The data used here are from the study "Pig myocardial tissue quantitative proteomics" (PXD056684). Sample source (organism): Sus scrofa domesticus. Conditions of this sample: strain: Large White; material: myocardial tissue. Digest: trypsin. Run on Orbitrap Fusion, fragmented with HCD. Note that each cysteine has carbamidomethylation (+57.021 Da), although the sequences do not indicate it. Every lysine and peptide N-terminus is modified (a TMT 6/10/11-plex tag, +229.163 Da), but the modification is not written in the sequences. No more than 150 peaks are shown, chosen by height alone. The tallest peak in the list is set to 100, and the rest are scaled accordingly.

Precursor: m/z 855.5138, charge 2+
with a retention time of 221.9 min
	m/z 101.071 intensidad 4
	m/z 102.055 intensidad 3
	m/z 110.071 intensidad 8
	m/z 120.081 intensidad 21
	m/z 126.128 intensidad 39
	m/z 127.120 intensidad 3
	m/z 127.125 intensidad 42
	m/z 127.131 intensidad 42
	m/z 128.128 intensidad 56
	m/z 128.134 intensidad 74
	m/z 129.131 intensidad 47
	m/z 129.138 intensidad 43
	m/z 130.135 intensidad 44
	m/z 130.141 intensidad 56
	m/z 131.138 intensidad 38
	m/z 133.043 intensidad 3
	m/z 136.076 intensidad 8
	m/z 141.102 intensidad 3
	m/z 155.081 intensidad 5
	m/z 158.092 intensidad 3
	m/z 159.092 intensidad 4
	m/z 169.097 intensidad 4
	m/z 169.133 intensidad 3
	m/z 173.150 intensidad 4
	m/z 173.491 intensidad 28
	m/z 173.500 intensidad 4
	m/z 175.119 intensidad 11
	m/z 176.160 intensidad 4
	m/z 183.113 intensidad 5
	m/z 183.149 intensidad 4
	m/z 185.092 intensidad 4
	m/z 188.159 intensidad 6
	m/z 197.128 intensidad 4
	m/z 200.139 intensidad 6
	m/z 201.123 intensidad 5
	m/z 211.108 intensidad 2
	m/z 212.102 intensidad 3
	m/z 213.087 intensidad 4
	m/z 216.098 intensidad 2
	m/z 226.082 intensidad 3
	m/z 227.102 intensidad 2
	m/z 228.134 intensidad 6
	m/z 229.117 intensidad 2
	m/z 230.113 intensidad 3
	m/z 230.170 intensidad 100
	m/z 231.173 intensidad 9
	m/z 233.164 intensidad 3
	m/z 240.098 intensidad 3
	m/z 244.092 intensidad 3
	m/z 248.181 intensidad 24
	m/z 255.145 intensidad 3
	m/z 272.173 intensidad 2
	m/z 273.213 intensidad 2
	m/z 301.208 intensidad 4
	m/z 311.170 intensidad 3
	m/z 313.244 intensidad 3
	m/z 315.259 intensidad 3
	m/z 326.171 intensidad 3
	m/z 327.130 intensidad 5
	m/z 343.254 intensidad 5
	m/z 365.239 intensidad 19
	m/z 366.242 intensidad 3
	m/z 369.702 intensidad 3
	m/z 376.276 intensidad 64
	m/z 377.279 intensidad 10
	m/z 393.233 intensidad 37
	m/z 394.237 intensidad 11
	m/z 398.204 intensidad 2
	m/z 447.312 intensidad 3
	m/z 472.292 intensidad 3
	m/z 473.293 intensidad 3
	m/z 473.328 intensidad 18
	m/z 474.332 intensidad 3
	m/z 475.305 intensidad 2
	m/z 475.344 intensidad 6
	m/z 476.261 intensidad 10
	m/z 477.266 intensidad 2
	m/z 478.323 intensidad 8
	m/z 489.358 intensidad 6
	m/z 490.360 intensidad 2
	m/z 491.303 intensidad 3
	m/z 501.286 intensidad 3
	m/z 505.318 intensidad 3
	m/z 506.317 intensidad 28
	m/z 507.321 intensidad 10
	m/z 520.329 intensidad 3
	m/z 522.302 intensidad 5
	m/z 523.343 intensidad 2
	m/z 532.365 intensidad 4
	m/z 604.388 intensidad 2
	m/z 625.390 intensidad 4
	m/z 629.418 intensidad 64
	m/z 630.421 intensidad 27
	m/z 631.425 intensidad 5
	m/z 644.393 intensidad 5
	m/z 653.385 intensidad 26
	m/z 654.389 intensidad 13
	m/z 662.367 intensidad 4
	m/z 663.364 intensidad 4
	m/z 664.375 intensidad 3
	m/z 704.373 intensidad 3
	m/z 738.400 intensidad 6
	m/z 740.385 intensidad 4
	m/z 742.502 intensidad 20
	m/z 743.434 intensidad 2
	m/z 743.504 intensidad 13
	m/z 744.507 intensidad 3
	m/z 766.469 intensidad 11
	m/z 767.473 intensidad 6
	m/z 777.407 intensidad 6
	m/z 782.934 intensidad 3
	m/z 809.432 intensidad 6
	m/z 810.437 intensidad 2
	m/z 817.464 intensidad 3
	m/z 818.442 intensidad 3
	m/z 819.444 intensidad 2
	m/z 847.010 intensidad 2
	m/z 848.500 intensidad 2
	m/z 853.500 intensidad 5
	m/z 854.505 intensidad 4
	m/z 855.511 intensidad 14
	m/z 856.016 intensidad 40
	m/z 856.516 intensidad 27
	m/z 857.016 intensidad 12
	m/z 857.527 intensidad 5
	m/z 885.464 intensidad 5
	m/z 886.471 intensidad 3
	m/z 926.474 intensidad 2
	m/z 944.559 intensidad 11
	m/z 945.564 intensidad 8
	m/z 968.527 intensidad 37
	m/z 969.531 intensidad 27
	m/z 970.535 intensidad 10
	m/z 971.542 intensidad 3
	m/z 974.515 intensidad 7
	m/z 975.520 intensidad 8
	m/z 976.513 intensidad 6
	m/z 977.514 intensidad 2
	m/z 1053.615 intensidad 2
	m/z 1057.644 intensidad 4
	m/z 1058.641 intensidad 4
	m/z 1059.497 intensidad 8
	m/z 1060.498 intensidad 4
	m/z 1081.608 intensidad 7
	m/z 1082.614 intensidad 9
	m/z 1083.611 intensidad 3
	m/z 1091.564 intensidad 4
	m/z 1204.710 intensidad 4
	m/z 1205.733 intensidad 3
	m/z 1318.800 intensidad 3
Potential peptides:
* YLFLSDLPGVK 99%
PTMs: only the fixed ones | Monoisotopic mass: 1709.0169 Da | Mass error: -2.3 ppm | Matched intensity: 71% | Bond coverage: 10 of 10 | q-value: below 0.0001 | Protein match: ATP synthase subunit s, mitochondrial (DMAC2L, A0A4X1SG93) | Location: 214-224 | Neutral mass: 1709.013 Da
Fragment assignments: intact tag = 230.170, reporter ion = 128.134, y1 = 376.276, y4 = 629.418, reporter ion = 130.141, reporter ion = 128.128, reporter ion = 129.131, reporter ion = 130.135, reporter ion = 129.138, reporter ion = 127.125, reporter ion = 127.131, reporter ion = 126.128, reporter ion = 131.138, b6 = 968.527, b1 = 393.233, b2 = 506.317, b6+i = 969.531, y4+i = 630.421, b3 = 653.385, immonium F = 120.081, y5 = 742.502, a1 = 365.239, precursor^2 = 855.511, b3+i = 654.389, y5+i = 743.504, y7 = 944.559, b1+i = 394.237, b4 = 766.469, b6+2i = 970.535, y1+i = 377.279, b2+i = 507.321, intact tag+i = 231.173, b7+i = 1082.614, y7+i = 945.564, immonium Y = 136.076, a2 = 478.323, b7 = 1081.608, b4+i = 767.473, y2 = 475.344, int. PG = 155.081, int. LS = 201.123, y4+2i = 631.425, b5 = 853.500, int. LS-H2O = 183.113, y8 = 1057.644, y3 = 532.365, y8+i = 1058.641, b5+i = 854.505, a3 = 625.390, y9 = 1204.710, b7+2i = 1083.611, int. DLP = 326.171, y5+2i = 744.507, b6+3i = 971.542, reporter ion = 127.120, a1+i = 366.242, int. DL = 229.117, a7 = 1053.615